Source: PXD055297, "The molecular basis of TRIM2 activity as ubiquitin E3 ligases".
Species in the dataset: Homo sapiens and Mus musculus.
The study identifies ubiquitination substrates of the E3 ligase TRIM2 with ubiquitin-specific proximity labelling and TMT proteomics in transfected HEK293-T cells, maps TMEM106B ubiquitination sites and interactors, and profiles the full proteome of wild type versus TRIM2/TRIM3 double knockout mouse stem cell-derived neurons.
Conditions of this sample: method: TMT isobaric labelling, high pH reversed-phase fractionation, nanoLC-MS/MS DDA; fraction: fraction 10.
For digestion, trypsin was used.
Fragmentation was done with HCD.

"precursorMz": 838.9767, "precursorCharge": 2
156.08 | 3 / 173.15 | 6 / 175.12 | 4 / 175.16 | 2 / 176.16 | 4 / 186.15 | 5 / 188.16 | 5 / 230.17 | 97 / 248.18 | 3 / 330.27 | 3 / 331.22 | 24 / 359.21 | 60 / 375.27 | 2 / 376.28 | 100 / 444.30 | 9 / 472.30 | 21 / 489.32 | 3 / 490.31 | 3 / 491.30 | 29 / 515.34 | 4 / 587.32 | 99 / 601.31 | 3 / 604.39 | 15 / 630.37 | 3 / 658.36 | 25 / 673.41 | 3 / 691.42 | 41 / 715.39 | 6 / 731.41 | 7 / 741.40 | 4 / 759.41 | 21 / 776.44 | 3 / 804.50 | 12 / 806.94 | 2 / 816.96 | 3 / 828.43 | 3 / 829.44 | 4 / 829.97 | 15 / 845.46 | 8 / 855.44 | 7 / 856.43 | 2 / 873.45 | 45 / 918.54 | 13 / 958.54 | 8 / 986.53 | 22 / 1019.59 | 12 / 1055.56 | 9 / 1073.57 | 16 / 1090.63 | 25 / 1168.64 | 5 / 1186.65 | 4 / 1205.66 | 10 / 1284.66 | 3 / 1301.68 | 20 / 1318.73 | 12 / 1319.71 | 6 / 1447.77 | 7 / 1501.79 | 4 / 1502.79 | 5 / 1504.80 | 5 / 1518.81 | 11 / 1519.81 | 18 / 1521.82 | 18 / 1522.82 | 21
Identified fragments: 376.28 is y1 +K(tmt) | 491.30 is y2 +D | 604.39 is y3 +I | 691.42 is y4 +S | 804.50 is y5 +I | 918.54 is y6 +N | 1019.59 is y7 +T | 1090.63 is y8 +A | 1205.66 is y9 +D | 1318.73 is y10 +L | 359.21 is b1 +(tmt)-E | 472.30 is b2 +L | 587.32 is b3 +D | 658.36 is b4 +A | 759.41 is b5 +T | 873.45 is b6 +N | 986.53 is b7 +I | 1073.57 is b8 +S | 1186.65 is b9 +I | 1301.68 is b10 +D | 673.41 is y4-H2O | 741.40 is b5-H2O | 855.44 is b6-H2O | 856.43 is b6-NH3 | 1055.56 is b8-H2O | 1168.64 is b9-H2O | 1284.66 is b10-NH3 | 331.22 is a1 | 444.30 is a2 | 630.37 is a4 | 731.41 is a5 | 845.46 is a6 | 958.54 is a7 | 829.97 is precursor-H2O²⁺ | 230.17 is intact tag
Ranking:
1) (tmt)-ELDATNISIDK(tmt) - 0.99
Modified residues: a TMT 6/10/11-plex tag on the N-terminus and a TMT 6/10/11-plex tag on K11
Elemental formula: C67[13C]8H127N15[15N]2O25
Precursor mass error: -0.6 ppm
Explained intensity: 83%
Bonds covered: 10 of 10
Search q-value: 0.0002
Observed mass: 1675.939 Da
Residues whose order the peaks leave open: none